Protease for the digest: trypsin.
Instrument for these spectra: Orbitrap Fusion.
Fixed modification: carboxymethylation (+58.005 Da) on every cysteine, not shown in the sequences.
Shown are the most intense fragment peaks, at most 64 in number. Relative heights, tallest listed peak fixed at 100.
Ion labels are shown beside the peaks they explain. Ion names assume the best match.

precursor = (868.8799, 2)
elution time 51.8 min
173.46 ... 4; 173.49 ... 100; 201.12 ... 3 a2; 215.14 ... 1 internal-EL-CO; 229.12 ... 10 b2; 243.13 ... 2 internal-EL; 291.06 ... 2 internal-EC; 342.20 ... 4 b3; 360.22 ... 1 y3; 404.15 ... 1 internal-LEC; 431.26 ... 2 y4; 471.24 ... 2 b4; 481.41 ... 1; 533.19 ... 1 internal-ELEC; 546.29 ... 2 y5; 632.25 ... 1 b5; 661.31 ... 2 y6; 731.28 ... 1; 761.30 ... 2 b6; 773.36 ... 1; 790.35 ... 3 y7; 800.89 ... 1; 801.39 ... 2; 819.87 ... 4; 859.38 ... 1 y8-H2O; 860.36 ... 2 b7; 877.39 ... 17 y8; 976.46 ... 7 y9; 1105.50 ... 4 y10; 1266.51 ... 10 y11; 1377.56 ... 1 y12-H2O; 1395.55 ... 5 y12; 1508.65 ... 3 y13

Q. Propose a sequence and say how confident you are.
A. VELECEVSEDDANVK
ID confidence: 99%

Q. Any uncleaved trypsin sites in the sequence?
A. None present.

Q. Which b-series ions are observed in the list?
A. b2, b3, b4, b5, b6 and b7.